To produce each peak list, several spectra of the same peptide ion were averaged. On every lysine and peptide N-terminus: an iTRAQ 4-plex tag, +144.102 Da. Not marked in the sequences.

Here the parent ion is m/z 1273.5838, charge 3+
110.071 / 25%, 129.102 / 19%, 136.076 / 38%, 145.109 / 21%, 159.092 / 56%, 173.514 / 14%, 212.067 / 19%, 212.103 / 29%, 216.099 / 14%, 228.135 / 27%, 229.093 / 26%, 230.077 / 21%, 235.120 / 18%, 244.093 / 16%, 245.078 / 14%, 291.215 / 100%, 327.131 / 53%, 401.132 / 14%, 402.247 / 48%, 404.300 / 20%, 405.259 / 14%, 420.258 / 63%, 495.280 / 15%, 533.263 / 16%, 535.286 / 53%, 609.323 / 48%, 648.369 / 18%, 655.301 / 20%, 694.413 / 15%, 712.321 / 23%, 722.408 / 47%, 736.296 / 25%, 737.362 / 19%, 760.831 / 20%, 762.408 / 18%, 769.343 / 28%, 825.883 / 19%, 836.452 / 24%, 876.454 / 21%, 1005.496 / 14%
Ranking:
  VHNNINNDEDNNLPNDFFDSLNNENNIDEK (secure)
PTMs: only the fixed ones
Molecular formula: C154[13C]6H240N46[15N]2O61
Theoretical neutral mass: 3817.7296 Da
Bonds covered: 16 of 29
Annotation: 110.07 is H immonium; 145.11 is whole tag; 212.10 is internal-PN; 216.10 is internal-NE-28; 228.14 is internal-NI; 229.09 is internal-NN; 230.08 is internal-ND; 244.09 is internal-NE; 245.08 is internal-DE; 291.22 is y1; 327.13 is internal-PND; 402.25 is y2-18; 420.26 is y2; 495.28 is b3; 533.26 is b8^2+; 535.29 is y3; 609.32 is b4; 648.37 is y4; 655.30 is b10^2+; 694.41 is a5; 712.32 is b11^2+; 722.41 is b5; 736.30 is internal-PNDFFD; 760.83 is b12-17^2+; 762.41 is y5; 769.34 is b12^2+; 825.88 is b13^2+; 836.45 is b6; 876.45 is y6; 1005.50 is y7

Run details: The material is from Plasmodium falciparum. Spectra were acquired by HCD fragmentation.